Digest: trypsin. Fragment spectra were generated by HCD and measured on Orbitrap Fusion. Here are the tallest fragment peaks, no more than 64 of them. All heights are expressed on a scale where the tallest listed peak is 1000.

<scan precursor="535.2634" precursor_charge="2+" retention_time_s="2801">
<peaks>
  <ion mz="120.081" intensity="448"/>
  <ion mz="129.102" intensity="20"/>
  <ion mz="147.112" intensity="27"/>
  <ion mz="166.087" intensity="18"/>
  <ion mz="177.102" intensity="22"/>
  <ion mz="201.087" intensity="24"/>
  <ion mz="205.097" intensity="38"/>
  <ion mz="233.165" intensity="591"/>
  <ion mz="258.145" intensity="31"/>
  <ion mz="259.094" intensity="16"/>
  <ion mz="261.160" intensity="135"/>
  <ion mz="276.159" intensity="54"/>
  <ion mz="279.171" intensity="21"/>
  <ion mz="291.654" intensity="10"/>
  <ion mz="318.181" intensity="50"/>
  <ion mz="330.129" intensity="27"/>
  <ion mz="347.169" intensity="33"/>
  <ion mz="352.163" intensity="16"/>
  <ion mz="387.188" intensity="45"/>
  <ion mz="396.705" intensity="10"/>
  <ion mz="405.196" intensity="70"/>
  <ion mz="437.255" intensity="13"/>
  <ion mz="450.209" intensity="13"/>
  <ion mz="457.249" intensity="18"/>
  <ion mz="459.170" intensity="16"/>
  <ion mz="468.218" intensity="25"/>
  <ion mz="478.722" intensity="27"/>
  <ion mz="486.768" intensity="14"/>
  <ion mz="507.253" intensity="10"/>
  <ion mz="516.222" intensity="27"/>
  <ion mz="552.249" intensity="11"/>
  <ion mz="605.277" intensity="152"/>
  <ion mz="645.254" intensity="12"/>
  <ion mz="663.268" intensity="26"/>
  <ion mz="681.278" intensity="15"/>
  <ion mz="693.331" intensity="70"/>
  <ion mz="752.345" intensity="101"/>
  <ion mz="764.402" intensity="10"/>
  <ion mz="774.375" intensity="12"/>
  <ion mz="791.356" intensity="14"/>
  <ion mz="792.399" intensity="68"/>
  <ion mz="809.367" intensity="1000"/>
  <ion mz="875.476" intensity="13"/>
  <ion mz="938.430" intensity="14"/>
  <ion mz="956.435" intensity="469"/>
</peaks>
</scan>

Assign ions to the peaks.
y1: 147.11
y3: 405.20
y5: 605.28
y6: 752.35
y7: 809.37
y8: 956.44
y8 2+: 478.72
b2: 261.16
b3: 318.18
y1-H2O: 129.10
y2-H2O: 258.15
y3-H2O: 387.19
y7-H2O: 791.36
y8-H2O: 938.43
a2: 233.17
internal FG-CO: 177.10
internal AE: 201.09
internal FG: 205.10
internal EE: 259.09
internal AEE: 330.13
internal FGF: 352.16
internal AEEE: 459.17
Imm-F: 120.08

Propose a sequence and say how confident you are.
IFGFAEEEK
Posterior probability: 0.99
Competing matches: n/a